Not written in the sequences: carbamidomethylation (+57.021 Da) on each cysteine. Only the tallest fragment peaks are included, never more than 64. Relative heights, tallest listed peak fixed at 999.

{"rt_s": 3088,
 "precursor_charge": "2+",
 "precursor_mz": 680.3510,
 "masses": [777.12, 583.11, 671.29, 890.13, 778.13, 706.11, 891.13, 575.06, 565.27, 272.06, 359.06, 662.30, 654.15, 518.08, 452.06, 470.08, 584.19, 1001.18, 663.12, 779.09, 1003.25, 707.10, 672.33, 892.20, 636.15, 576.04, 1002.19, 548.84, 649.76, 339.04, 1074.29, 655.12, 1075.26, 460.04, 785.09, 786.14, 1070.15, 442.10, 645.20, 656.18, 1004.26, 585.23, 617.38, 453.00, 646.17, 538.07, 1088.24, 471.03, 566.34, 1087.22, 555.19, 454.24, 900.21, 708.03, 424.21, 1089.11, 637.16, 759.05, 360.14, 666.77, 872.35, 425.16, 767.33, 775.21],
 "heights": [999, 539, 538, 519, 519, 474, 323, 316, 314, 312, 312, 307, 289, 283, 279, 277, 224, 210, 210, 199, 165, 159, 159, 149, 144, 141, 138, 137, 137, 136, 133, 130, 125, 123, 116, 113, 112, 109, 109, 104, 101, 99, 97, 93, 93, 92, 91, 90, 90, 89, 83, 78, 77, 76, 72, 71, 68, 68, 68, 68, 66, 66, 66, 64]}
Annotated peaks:
ion	m/z
y2	272.06
y3	359.06
y4	460.04
y5	575.06
y6	706.11
y7	777.12
y8	890.13
y9	1003.25
y10	1074.29
b5	470.08
b6	583.11
b7	654.15
b8	785.09
b9	900.21
b10	1001.18
b11	1088.24
y7-H2O	759.05
b4-H2O	339.04
b5-H2O	452.06
b7-H2O	636.15
b8-H2O	767.33
a5	442.10
precursor-H2O++	671.29
y3 M+1	360.14
b5-H2O M+1	453.00
b5 M+1	471.03
y5 M+1	576.04
b6 M+1	584.19
b7 M+1	655.12
y6 M+1	707.10
y7 M+1	778.13
y8 M+1	891.13
b10 M+1	1002.19
y9 M+1	1004.26
b11 M+1	1089.11
Candidate: EGVALIAMDTSPR
Match probability: 0.99
Next best: nothing close
Modified residues: none
Chemical formula: C57H98N16O20S
Share of listed intensity explained: 70%
Bonds covered: 9 of 12
Observed mass: 1358.687 Da
Stretches of unproven order: E1-V3, P12-R13

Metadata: Digest: trypsin. For these spectra the fragmentation method was CID. The fragment scans are low resolution (about ±0.5 m/z).